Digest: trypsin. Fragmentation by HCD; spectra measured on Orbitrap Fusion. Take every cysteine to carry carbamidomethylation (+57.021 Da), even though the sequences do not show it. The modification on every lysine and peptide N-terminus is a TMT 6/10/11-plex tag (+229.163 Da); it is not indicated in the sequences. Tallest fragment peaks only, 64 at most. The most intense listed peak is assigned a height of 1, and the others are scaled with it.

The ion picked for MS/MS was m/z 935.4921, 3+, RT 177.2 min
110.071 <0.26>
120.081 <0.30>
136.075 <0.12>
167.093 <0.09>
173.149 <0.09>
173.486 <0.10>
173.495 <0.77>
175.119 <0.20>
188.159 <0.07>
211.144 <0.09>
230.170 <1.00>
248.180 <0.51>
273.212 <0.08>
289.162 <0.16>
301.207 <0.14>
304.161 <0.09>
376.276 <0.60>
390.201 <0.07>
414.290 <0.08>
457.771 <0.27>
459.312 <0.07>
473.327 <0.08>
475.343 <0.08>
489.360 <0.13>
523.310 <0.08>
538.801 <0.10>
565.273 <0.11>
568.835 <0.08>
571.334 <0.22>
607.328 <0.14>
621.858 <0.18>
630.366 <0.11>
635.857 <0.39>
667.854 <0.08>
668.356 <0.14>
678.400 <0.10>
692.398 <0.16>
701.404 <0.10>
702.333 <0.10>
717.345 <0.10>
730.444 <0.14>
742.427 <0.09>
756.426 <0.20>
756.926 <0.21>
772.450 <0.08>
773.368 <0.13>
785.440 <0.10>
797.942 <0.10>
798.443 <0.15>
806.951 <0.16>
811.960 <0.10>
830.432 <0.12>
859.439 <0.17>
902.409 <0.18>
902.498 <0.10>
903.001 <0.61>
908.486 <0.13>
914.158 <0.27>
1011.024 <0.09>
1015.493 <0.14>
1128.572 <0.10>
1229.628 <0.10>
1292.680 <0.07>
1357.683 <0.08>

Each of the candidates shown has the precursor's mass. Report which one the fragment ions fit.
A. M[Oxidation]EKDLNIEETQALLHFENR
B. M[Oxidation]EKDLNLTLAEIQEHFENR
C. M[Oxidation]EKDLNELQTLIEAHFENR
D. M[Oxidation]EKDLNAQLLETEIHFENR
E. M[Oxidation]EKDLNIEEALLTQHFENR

M[Oxidation]EKDLNELQTLIEAHFENR, candidate C.

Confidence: 0.99
Peaks accounted for: 175.119 y1, 289.162 y2, 565.273 y4, 702.333 y5, 773.368 y6, 902.409 y7, 1015.493 y8, 1128.572 y9, 1229.628 y10, 1357.683 y11, 667.854 b7^2, 830.432 b10-NH3^2, 914.158 precursor-CH4SO^3, 110.071 Imm-H, 120.081 Imm-F, 230.170 intact tag